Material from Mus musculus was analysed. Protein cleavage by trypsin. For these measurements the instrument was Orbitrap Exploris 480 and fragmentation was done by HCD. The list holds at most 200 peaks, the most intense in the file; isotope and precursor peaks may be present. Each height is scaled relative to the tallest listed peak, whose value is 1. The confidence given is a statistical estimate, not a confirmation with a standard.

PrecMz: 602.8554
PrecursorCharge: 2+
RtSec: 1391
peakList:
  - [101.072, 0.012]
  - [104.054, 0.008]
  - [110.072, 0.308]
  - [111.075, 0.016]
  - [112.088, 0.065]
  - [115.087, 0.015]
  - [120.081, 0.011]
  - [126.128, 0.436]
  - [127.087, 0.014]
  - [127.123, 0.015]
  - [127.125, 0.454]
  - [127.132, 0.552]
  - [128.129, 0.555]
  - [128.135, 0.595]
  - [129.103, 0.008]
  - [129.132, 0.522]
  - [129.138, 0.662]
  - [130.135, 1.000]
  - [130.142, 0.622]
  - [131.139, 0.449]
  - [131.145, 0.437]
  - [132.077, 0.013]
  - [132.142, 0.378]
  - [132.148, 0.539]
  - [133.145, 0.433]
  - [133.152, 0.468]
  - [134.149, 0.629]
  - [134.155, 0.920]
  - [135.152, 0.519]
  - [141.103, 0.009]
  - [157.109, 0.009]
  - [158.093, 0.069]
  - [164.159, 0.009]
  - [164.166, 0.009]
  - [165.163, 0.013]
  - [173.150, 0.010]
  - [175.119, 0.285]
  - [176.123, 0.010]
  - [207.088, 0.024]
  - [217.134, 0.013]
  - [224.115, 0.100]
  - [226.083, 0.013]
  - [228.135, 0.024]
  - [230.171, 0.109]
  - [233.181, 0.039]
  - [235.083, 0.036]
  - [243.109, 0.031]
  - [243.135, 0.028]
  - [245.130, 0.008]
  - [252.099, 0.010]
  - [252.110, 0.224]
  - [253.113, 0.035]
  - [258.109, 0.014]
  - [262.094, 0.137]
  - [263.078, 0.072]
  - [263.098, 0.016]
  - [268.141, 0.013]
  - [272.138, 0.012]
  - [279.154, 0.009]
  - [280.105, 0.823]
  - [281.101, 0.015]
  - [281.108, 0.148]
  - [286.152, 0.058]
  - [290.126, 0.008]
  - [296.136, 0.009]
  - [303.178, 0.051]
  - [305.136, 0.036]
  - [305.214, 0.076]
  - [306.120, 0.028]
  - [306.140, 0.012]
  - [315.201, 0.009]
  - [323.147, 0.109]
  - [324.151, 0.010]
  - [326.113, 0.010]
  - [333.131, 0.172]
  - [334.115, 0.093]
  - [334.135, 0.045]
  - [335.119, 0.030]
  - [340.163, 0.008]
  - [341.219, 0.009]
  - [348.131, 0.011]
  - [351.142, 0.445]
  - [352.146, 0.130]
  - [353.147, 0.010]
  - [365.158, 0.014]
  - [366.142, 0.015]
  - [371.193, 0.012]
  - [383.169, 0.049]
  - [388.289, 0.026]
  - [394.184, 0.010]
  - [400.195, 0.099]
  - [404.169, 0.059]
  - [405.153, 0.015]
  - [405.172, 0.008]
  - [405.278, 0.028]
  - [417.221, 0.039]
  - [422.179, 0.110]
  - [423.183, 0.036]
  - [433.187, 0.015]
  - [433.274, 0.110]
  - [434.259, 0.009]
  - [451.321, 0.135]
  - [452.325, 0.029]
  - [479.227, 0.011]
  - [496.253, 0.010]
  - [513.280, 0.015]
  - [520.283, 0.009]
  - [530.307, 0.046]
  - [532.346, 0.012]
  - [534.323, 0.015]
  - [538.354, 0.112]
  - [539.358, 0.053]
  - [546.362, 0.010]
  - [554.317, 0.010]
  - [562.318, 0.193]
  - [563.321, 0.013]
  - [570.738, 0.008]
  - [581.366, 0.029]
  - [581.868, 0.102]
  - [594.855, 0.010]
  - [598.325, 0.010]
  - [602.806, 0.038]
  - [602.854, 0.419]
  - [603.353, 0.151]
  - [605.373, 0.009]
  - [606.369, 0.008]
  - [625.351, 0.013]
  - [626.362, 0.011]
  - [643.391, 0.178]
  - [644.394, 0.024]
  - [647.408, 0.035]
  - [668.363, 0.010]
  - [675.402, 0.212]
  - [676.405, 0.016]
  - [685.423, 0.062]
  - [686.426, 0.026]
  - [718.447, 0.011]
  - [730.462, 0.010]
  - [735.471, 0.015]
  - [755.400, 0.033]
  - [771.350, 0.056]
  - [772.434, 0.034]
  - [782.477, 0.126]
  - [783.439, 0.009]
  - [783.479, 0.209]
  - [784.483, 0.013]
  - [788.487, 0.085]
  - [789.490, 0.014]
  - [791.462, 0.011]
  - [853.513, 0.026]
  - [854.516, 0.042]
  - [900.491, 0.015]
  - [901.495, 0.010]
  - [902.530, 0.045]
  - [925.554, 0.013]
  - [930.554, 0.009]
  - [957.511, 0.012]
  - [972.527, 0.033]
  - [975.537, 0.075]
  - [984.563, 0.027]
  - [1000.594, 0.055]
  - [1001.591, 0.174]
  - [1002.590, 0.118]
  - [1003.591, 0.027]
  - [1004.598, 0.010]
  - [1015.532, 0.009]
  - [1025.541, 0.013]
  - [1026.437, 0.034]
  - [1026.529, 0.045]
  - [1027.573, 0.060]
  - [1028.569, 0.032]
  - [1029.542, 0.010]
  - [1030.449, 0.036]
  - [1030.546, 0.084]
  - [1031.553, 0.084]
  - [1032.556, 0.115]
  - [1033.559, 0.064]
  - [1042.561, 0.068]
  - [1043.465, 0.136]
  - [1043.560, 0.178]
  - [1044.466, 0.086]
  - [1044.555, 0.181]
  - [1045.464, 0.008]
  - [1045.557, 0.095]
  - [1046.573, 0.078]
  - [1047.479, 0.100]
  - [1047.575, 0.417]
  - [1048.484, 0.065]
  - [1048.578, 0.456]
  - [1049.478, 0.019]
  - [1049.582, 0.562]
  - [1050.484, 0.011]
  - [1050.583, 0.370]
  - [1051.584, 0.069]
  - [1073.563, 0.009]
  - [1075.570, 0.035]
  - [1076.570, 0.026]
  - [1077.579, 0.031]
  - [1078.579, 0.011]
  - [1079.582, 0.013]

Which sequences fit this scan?
#1 (tmtpro)-QELLNQR: 99%

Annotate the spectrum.
101.072 imm. Q | 112.088 imm. R-17 | 126.128 tag reporter | 127.123 tag reporter | 127.125 tag reporter | 127.132 tag reporter | 128.129 tag reporter | 128.135 tag reporter | 129.132 tag reporter | 129.138 tag reporter | 130.135 tag reporter | 130.142 tag reporter | 131.139 tag reporter | 131.145 tag reporter | 132.142 tag reporter | 132.148 tag reporter | 133.145 tag reporter | 133.152 tag reporter | 134.149 tag reporter | 134.155 tag reporter | 135.152 tag reporter | 157.109 y1-18 | 158.093 y1-17 | 175.119 y1 | 176.123 y1+i | 286.152 y2-17 | 303.178 y2 | 305.214 whole tag | 400.195 y3-17 | 405.278 a1 | 417.221 y3 | 433.274 b1 | 513.280 y4-17 | 530.307 y4 | 534.323 a2 | 562.318 b2 | 563.321 b2+i | 602.854 p^2 | 603.353 p^2+i | 626.362 y5-17 | 643.391 y5 | 644.394 y5+i | 647.408 a3 | 675.402 b3 | 676.405 b3+i | 772.434 y6 | 788.487 b4 | 789.490 b4+i | 902.530 b5

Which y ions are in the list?
y1, y2, y3, y4, y5 and y6.

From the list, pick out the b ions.
b1, b2, b3, b4 and b5.

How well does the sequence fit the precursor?
The m/z calculates to 602.8521, so the error is +5.5 ppm.

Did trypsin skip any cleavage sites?
Missed sites: 0.